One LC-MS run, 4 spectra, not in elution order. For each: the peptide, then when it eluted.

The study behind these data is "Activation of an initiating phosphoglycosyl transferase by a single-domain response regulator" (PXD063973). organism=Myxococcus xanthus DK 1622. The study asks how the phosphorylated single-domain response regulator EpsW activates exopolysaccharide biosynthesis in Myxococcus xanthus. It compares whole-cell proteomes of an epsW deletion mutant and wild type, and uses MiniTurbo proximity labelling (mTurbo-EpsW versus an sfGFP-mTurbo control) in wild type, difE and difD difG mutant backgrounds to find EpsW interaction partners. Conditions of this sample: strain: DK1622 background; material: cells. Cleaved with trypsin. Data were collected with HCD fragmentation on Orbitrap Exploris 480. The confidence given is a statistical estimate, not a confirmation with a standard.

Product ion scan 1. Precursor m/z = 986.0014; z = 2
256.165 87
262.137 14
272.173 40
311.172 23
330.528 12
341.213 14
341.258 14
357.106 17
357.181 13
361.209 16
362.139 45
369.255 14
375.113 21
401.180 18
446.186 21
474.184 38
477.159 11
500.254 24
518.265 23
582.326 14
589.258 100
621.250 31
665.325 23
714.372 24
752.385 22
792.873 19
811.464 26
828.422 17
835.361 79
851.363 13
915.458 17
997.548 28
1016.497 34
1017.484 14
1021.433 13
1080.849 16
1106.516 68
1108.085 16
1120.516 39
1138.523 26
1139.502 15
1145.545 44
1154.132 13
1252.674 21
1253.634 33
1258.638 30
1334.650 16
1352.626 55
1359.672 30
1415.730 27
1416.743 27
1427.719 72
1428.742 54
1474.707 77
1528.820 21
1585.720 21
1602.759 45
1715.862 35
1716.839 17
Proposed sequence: GVVLQDTLETYYDLVDK (near certain)
Peak annotations:
256.165,b3
262.137,y2
341.258,a4
357.181,internal LQD
361.209,y3
369.255,b4
752.385,y6
792.873,y13-H2O(2+)
915.458,y7
1016.497,y8
1145.545,y9
1258.638,y10
1359.672,y11
1474.707,y12
1585.720,y13-NH3
1602.759,y13
1715.862,y14
Likely also present: IHAPLGGTITGYAYIPGEFWPVNPASVK, charge 3, m/z 985.85; its peaks: y9 997.548, b13 1252.674, b14 1415.730, b15 1528.820
tR = 38.0 min

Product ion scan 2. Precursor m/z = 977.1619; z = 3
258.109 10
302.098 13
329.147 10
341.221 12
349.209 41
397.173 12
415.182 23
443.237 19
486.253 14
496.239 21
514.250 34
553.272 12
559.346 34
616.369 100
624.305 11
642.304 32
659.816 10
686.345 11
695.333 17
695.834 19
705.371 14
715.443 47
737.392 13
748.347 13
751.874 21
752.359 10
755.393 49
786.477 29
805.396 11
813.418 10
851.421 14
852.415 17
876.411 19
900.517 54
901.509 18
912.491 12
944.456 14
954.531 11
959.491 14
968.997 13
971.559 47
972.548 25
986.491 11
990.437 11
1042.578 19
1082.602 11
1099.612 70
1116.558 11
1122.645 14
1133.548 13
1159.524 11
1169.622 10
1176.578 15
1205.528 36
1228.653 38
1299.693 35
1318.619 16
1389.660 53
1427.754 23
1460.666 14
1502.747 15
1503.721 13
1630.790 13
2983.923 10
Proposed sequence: EGDLVQIGDYDLALQAEGAANAVGPITTK (near certain)
Peak annotations:
258.109,internal AEG
302.098,b3
329.147,internal QAE
341.221,internal LVQ
349.209,y3
397.173,b4-H2O
415.182,b4
496.239,b5-H2O
514.250,b5
559.346,y5
616.369,y6
624.305,b6-H2O
642.304,b6
705.371,y15-H2O(2+)
715.443,y7
737.392,b7-H2O
755.393,b7
786.477,y8
900.517,y9
954.531,y10-NH3
971.559,y10
1042.578,y11
1099.612,y12
1205.528,b11
1228.653,y13
1299.693,y14
1318.619,b12
1389.660,b13
1427.754,y15
1502.747,b14
1630.790,b15
tR = 36.4 min

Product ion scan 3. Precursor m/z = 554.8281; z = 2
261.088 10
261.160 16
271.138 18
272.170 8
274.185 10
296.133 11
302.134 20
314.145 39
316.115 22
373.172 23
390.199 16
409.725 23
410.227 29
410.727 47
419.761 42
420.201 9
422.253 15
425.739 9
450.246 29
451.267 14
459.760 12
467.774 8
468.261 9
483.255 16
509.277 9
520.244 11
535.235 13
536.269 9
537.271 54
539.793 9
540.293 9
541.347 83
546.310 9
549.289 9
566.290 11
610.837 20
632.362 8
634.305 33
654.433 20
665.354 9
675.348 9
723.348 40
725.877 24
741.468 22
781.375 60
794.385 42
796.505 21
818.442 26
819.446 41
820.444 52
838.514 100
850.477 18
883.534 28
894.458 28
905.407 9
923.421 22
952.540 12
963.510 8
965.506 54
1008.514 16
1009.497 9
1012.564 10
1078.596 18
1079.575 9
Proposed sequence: GVNPSLPAVVR (near certain)
Peak annotations:
271.138,b3
274.185,y2
419.761,y8(2+)
467.774,y9-H2O(2+)
468.261,y9-NH3(2+)
541.347,y5
546.310,precursor-NH3(2+)
654.433,y6
665.354,b7
741.468,y7
818.442,b9-NH3
838.514,y8
952.540,y9
tR = 23.1 min

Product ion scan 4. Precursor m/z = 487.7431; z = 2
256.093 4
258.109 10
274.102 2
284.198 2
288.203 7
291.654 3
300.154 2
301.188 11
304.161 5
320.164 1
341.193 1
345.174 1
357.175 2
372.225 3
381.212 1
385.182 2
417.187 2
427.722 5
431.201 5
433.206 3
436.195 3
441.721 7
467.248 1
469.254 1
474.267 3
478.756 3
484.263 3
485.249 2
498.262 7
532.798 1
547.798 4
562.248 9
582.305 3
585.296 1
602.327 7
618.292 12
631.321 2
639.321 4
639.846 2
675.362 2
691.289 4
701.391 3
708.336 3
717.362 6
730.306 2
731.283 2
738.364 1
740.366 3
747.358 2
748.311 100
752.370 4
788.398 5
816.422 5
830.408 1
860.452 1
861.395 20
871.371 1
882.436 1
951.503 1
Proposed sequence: LLGEEEER (near certain)
Peak annotations:
284.198,b3
300.154,internal LGE
304.161,y2
431.201,y7(2+)
433.206,y3
562.248,y4
691.289,y5
730.306,y6-H2O
731.283,y6-NH3
748.311,y6
861.395,y7
Likely also present: DAAVMDAPGK, charge 2, m/z 487.73; its peaks: b3 258.109, y3 301.188, b4 357.175, y4 372.225, y6 618.292, y7 717.362, y8 788.398
tR = 13.2 min